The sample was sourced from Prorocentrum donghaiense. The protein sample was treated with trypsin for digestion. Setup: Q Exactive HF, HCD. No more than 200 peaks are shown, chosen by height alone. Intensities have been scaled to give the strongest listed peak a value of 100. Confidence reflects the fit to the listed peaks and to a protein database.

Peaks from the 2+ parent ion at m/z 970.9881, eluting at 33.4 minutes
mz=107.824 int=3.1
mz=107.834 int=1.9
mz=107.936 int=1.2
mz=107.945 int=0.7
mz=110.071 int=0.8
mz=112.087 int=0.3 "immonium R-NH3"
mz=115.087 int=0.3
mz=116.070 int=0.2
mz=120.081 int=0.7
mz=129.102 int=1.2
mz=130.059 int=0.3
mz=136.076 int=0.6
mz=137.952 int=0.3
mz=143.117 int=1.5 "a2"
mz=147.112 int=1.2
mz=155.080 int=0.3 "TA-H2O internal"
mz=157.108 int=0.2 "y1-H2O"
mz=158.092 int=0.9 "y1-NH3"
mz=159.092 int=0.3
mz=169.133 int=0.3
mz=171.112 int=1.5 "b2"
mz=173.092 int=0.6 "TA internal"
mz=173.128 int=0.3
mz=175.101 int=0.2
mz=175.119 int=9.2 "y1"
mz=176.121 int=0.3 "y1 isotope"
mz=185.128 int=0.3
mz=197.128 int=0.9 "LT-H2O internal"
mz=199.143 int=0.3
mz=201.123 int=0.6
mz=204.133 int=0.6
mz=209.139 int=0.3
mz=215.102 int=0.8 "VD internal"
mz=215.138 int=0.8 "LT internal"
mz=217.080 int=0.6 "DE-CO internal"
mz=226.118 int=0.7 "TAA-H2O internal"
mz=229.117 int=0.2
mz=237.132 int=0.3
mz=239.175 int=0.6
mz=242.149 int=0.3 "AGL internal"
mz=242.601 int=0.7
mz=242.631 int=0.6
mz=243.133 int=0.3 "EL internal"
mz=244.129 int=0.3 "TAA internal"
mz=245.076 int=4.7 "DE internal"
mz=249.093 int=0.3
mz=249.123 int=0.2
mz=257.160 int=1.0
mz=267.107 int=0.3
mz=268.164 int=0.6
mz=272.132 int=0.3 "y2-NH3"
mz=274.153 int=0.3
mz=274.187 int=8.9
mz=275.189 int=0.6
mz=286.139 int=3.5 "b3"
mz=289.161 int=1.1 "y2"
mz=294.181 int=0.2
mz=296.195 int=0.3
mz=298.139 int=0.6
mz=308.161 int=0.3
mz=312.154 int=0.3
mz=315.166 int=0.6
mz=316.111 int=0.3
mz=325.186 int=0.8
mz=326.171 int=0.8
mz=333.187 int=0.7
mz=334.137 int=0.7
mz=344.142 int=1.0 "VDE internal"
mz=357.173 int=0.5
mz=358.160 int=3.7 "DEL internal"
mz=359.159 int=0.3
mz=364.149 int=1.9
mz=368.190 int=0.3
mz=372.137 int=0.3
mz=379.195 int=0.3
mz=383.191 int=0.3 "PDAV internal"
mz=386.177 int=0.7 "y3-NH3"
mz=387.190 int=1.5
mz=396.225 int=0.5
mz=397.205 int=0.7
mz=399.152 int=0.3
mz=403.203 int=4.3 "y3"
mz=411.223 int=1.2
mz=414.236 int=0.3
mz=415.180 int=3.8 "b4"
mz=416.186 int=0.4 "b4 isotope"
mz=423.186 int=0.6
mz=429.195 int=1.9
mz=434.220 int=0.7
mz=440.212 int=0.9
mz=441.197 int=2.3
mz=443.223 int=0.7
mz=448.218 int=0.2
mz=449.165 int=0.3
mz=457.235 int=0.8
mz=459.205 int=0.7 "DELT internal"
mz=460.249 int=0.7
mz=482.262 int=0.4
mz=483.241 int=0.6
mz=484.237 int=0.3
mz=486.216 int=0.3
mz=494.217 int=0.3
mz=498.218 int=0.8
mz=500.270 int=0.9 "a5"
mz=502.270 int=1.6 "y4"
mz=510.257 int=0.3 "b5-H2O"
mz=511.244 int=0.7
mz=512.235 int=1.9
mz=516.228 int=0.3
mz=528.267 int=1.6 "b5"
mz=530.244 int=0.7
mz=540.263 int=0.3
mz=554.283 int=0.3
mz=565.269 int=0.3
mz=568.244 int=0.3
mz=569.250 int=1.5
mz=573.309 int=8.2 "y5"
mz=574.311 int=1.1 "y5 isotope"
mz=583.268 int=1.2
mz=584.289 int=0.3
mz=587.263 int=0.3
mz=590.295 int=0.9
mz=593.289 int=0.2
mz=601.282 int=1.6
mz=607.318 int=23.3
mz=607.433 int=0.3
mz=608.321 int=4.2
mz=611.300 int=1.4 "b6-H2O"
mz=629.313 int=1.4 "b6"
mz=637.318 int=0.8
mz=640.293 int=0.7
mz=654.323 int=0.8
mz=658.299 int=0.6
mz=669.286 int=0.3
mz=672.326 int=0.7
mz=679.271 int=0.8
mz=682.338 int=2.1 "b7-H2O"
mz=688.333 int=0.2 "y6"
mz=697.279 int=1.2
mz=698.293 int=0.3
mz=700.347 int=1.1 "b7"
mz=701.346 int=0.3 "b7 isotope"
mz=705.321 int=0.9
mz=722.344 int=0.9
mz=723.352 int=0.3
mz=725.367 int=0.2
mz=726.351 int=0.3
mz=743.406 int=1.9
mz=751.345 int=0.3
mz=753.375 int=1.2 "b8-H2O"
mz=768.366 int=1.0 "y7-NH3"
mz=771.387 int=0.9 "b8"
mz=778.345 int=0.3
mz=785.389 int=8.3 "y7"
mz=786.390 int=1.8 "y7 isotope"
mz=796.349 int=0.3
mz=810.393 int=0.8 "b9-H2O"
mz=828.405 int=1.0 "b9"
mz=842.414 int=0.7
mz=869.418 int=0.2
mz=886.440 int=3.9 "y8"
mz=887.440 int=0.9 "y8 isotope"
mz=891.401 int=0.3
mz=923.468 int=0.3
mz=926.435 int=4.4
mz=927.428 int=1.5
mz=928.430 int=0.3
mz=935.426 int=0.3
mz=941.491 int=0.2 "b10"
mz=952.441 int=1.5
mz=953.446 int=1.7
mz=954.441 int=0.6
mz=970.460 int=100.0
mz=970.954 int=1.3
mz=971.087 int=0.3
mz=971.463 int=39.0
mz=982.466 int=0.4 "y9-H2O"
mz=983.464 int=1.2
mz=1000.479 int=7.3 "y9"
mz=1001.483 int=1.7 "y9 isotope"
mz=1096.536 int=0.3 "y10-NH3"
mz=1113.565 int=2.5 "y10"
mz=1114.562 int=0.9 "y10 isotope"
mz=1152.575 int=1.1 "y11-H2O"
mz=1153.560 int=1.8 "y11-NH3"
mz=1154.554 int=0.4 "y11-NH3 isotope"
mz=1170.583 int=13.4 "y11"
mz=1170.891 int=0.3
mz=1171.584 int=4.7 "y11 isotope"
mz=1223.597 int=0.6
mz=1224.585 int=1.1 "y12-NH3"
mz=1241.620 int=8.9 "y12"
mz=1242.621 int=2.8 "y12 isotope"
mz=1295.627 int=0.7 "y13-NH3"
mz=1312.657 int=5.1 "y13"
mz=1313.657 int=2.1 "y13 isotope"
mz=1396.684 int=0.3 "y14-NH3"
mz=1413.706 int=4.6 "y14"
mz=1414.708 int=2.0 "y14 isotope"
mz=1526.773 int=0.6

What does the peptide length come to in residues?
19 residues long.

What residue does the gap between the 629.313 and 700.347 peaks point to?
For a gap of 71.034, the match is alanine (A), with residue mass 71.037.

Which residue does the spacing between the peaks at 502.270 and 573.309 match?
gap=71.039; residue=alanine (A); residue mass=71.037

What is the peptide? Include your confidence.
AVDELTAAGLNTPDAVNNR (0.99)

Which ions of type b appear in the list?
b2, b3, b4, b5, b6, b7, b8, b9 and b10.

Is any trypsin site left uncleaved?
No, none.